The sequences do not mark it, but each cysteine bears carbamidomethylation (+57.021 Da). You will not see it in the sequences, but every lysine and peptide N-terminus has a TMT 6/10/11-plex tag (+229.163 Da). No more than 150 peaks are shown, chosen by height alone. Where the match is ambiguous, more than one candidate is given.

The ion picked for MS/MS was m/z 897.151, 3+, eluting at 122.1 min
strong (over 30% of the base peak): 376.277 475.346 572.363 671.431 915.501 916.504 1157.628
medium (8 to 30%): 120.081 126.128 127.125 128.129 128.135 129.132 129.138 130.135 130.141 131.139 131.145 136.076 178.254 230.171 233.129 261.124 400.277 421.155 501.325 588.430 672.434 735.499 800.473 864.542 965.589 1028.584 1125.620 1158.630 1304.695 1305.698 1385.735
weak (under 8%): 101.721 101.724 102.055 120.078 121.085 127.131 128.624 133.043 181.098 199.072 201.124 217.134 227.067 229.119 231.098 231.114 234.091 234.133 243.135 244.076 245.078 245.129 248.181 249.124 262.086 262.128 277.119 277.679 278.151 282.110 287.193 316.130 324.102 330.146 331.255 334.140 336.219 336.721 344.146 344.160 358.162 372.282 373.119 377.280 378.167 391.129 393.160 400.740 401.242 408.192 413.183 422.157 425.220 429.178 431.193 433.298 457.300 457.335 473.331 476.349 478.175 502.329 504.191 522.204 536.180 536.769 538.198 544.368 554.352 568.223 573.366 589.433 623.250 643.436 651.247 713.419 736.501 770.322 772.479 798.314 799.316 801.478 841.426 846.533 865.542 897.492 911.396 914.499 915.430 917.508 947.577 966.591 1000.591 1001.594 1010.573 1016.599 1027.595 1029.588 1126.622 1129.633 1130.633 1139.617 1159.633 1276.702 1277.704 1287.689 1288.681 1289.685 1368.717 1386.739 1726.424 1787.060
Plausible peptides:
  GITAVEDLEFPYCTEFLVK - 99%
Calculated mass: 2688.4126 Da
Intensity explained: 92%
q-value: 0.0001
Protein's organism: Desulfitobacterium hafniense
Observed mass: 2688.431 Da
Residues the ladder does not order: none
Annotation: 915.50 [b7]; 572.36 [b4]; 1157.63 [b9]; 376.28 [y1]; 475.35 [y2]; 671.43 [b5]; 916.50 [b7 13C]; 233.13 [int. PY-CO]; 588.43 [y3]; 1158.63 [b9 13C]; 120.08 [imm. F]; 1028.58 [b8]; 735.50 [y4]; 230.17 [whole tag]; 800.47 [b6]; 501.33 [b3]; 129.13 [reporter]; 261.12 [int. PY]; 130.14 [reporter]; 129.14 [reporter]; 1304.70 [b10]; 421.16 [int. PYC]; 965.59 [y6]; 131.14 [reporter]; 400.28 [b2]; 128.14 [reporter]; 1385.74 [y9]; 1125.62 [y7]; 131.15 [reporter]; 864.54 [y5]; 128.13 [reporter]; 130.14 [reporter]; 136.08 [imm. Y]; 127.13 [reporter]; 126.13 [reporter]; 672.43 [b5 13C]; 1305.70 [b10 13C]; 372.28 [a2]; 573.37 [b4 13C]; 1129.63 [a9]; 1029.59 [b8 13C]; 245.08 [int. ED]; 736.50 [y4 13C]; 127.13 [reporter]; 1386.74 [y9 13C]; 344.15 [int. VED]; 201.12 [int. VE-CO]; 966.59 [y6 13C]; 643.44 [a5]; 544.37 [a4]; 245.13 [int. FP]; 1288.68 [y8]; 476.35 [y2 13C]; 377.28 [y1 13C]; 801.48 [b6 13C]; 391.13 [int. CTE]; 1276.70 [a10]; 229.12 [int. VE]; 243.14 [int. LE]; 373.12 [int. CTE-H2O]; 287.19 [b1]; 589.43 [y3 13C]; 102.06 [imm. E]; 231.10 [int. TE]; 262.09 [int. CT]; 1277.70 [a10 13C]; 378.17 [int. TEF]; 244.08 [int. CT-H2O]; 554.35 [b4-H2O]; 324.10 [int. YC]; 227.07 [int. ED-H2O]; 408.19 [int. FPY]; 1130.63 [a9 13C]; 651.25 [int. PYCTE]; 502.33 [b3 13C]; 798.31 [int. PYCTEF]; 1126.62 [y7 13C]; 1000.59 [a8]; 846.53 [y5-H2O]; 133.04 [imm. C(cam)]; 865.54 [y5 13C]; 358.16 [int. EDL]; 538.20 [int. CTEF]; 1289.69 [y8 13C]; 772.48 [a6]; 217.13 [int. FP-CO]; 1010.57 [b8-H2O]; 249.12 [int. EF-CO]; 522.20 [int. PYCT]; 473.33 [a3]; 917.51 [b7 13C2]; 799.32 [int. PYCTEF 13C]; 1139.62 [b9-H2O]; 1159.63 [b9 13C2]; 1001.59 [a8 13C]; 121.09 [imm. F 13C]; 422.16 [int. PYC 13C]; 277.12 [int. EF]; 457.34 [y2-H2O]; 1368.72 [y9-NH3]; 947.58 [y6-H2O]; 234.13 [int. PY-CO 13C]; 568.22 [int. FPYC]; 262.13 [int. PY 13C]; 234.09 [int. CT-CO]

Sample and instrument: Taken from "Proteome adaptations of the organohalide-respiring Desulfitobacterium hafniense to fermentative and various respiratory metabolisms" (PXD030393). Sample species: Desulfitobacterium hafniense DCB-2. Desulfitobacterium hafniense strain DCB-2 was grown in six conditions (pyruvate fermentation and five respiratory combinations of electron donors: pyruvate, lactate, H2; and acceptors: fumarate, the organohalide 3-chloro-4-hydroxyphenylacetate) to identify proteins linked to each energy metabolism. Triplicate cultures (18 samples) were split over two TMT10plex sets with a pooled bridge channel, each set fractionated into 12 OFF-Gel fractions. Recorded for this sample: strain: DCB-2; material: cells; extract: OFF-Gel peptide fraction; fraction: 01. Proteolytic enzyme: trypsin. The mass spectrometer used was Orbitrap Fusion Lumos, with HCD as the fragmentation method.